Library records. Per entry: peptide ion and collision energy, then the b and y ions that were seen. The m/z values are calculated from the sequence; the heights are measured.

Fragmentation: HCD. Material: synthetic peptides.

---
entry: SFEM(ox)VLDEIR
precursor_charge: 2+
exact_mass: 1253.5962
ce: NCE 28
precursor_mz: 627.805
mz_array: [175.119, 235.108, 288.203, 364.150, 372.716, 417.246, 446.234, 510.755, 511.186, 532.273, 584.289, 610.254, 645.357, 723.338, 744.425, 838.365, 891.460, 967.408, 1020.503, 1080.492, 1167.571]
intensity_array: [15, 47, 23, 23, 2, 21, 7, 22, 26, 66, 11, 15, 100, 4, 62, 2, 45, 2, 48, 1, 1]
annotation: ["y1", "b2", "y2", "b3", "y6^2", "y3", "y7^2", "y8^2", "b4", "y4", "y9^2", "b5", "y5", "b6", "y6", "b7", "y7", "b8", "y8", "b9", "y9"]

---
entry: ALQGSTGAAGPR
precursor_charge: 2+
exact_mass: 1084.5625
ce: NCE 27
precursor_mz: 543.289
mz_array: [175.119, 185.128, 272.172, 313.187, 315.172, 329.193, 358.688, 370.208, 400.230, 451.228, 457.241, 471.267, 507.770, 528.289, 558.288, 615.310, 629.337, 686.347, 716.369, 757.384, 773.390, 814.405, 901.449]
intensity_array: [1, 31, 4, 19, 2, 19, 1, 6, 15, 60, 3, 8, 9, 28, 1, 1, 21, 1, 19, 1, 100, 1, 31]
annotation: ["y1", "b2", "y2", "b3", "y7^2", "y3", "y8^2", "b4", "y4", "y10^2", "b5", "y5", "y11^2", "y6", "b6", "b7", "y7", "b8", "y8", "b9", "y9", "b10", "y10"]

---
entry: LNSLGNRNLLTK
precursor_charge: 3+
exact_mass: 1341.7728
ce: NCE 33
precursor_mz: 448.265
mz_array: [147.113, 228.134, 248.160, 315.166, 361.245, 435.233, 458.272, 514.814, 558.330, 598.841, 615.352, 755.416, 869.459, 915.537, 982.543, 1028.621]
intensity_array: [93, 24, 68, 10, 12, 11, 48, 22, 92, 100, 84, 19, 70, 28, 19, 10]
annotation: ["y1", "b2", "y2", "b3", "y3", "b8^2", "y8^2", "y9^2", "y10^2", "b11^2", "y11^2", "b7", "b8", "y8", "b9", "y9"]

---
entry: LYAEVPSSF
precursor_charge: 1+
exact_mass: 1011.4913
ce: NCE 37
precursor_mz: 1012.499
mz_array: [166.086, 253.118, 277.155, 340.150, 348.192, 437.203, 477.234, 536.271]
intensity_array: [19, 28, 100, 12, 59, 38, 14, 4]
annotation: ["y1", "y2", "b2", "y3", "b3", "y4", "b4", "y5"]

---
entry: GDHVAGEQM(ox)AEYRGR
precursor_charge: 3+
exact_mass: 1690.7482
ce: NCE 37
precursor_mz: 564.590
mz_array: [173.056, 175.119, 232.140, 276.156, 310.115, 340.677, 376.196, 388.242, 409.183, 449.714, 480.220, 513.743, 551.305, 578.264, 606.775, 642.294, 666.284, 680.347, 691.828, 751.385, 794.343]
intensity_array: [1, 4, 6, 12, 100, 1, 5, 1, 15, 1, 5, 4, 8, 2, 13, 46, 3, 2, 20, 3, 2]
annotation: ["b2", "y1", "y2", "y4^2", "b3", "y5^2", "y6^2", "y3", "b4", "y7^2", "b5", "y8^2", "y4", "y9^2", "y10^2", "y11^2", "b7", "y5", "y12^2", "y6", "b8"]

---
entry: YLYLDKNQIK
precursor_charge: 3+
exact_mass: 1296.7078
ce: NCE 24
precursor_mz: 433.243
mz_array: [147.113, 251.653, 260.197, 277.155, 315.700, 373.214, 388.255, 429.756, 440.218, 502.298, 511.287, 519.766, 553.302, 567.830, 630.393, 668.329, 745.420, 858.504, 1021.568, 1038.526]
intensity_array: [5, 1, 2, 17, 2, 4, 1, 15, 1, 5, 100, 1, 1, 42, 4, 1, 15, 6, 1, 1]
annotation: ["y1", "y4^2", "y2", "b2", "y5^2", "y6^2", "y3", "y7^2", "b3", "y4", "y8^2", "b8^2", "b4", "y9^2", "y5", "b5", "y6", "y7", "y8", "b8"]

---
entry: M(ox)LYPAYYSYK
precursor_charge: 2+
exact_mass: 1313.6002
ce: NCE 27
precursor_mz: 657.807
mz_array: [147.113, 261.127, 310.176, 397.208, 424.190, 446.216, 521.243, 527.748, 560.271, 592.280, 723.335, 755.343, 794.372, 891.425, 918.407, 1005.439, 1054.488, 1167.572]
intensity_array: [1, 29, 1, 3, 50, 5, 1, 5, 4, 1, 4, 1, 4, 100, 1, 1, 38, 4]
annotation: ["y1", "b2", "y2", "y3", "b3", "y7^2", "b4", "y8^2", "y4", "b5", "y5", "b6", "y6", "y7", "b7", "b8", "y8", "y9"]

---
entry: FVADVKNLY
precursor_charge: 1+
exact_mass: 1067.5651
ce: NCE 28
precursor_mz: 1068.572
mz_array: [247.144, 318.181, 409.208, 433.208, 532.277, 537.303, 636.372, 660.372, 751.398, 774.414, 822.436, 887.499, 921.504]
intensity_array: [26, 7, 3, 92, 59, 78, 27, 20, 12, 72, 16, 100, 1]
annotation: ["b2", "b3", "y3", "b4", "b5", "y4", "y5", "b6", "y6", "b7", "y7", "b8", "y8"]

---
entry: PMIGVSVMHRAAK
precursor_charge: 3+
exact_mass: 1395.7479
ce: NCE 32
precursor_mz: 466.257
mz_array: [145.097, 147.113, 218.150, 229.101, 289.187, 291.677, 342.185, 357.197, 399.206, 406.732, 445.288, 450.248, 498.274, 499.782, 528.293, 582.347, 584.835, 650.355, 684.375, 713.388, 812.456, 899.488, 998.556, 1055.578]
intensity_array: [1, 19, 4, 59, 4, 4, 8, 10, 8, 6, 11, 27, 7, 14, 70, 30, 100, 51, 3, 36, 11, 27, 3, 13]
annotation: ["y3^2", "y1", "y2", "b2", "y3", "y5^2", "b3", "y6^2", "b4", "y7^2", "y4", "y8^2", "b5", "y9^2", "y10^2", "y5", "y11^2", "y12^2", "b7", "y6", "y7", "y8", "y9", "y10"]

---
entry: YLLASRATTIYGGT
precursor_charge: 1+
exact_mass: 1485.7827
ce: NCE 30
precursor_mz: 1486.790
mz_array: [277.155, 390.239, 704.409, 775.446, 876.494, 1090.625, 1367.732]
intensity_array: [37, 36, 100, 33, 39, 31, 66]
annotation: ["b2", "b3", "b6", "b7", "b8", "b10", "b13"]